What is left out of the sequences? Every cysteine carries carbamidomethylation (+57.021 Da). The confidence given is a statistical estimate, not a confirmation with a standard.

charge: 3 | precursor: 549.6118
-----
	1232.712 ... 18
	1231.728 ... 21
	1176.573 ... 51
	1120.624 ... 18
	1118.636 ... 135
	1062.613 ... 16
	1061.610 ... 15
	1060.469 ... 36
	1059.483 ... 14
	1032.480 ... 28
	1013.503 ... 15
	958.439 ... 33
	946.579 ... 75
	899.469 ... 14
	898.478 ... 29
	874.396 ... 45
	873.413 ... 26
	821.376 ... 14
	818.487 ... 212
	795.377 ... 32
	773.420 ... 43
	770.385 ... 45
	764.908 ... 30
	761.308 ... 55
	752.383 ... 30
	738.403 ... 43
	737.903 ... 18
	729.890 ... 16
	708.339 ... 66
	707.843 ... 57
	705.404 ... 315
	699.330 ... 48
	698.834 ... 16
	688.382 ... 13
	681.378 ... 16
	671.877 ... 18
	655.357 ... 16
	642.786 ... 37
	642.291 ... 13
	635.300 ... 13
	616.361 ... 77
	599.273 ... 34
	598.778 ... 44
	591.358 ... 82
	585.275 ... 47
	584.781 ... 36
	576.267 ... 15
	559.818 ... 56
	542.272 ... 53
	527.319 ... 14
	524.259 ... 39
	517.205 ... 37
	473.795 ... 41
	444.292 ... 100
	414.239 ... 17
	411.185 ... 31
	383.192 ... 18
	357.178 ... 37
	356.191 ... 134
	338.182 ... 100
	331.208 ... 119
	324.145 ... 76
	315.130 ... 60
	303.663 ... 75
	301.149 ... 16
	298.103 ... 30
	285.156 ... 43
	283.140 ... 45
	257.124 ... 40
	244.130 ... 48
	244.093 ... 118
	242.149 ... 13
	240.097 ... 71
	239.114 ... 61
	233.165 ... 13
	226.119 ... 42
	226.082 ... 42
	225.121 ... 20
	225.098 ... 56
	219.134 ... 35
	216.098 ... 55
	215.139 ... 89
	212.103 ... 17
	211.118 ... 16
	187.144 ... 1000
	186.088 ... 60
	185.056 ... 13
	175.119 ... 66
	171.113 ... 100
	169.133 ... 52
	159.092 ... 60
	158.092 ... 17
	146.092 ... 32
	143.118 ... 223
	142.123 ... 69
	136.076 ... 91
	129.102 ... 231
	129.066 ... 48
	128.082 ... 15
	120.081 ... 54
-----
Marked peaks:
y2: 219.134
y3: 356.191
y4: 542.272
y5: 655.357
y6: 770.385
y7: 898.478
y8: 1013.503
y9: 1176.573
b2: 215.139
y3-H2O: 338.182
y4-H2O: 524.259
y11-H2O(2+): 707.843
y11-NH3(2+): 708.339
a2: 187.144
imm. Y: 136.076
imm. W: 159.092
Top candidate: TIQQYDKDIWHSL
Confidence: secure
Close rivals: none close
Elemental formula: C75H111N19O23; Taxon: Streptococcus mutans; Stretches of unproven order: T1-I2, S12-L13
Probable second peptide in the scan: VANELGDKINFLGVR, 3+, precursor 548.97. Ions: b2 171.113, y1 175.119, b3 285.156, y3 331.208, y4 444.292, y5 591.358, b7 699.330, y6 705.404, y7 818.487, y8 946.579, y9 1061.610, y10 1118.636

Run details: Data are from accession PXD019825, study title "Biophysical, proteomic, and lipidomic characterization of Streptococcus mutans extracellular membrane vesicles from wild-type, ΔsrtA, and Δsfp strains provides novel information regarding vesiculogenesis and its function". Material from Streptococcus mutans serotype C was analysed. Sample details: material: cytoplasmic membrane; medium: Terleckyj defined medium; genotype: wild type. The proteins had been digested by trypsin. Instrument: Q Exactive HF.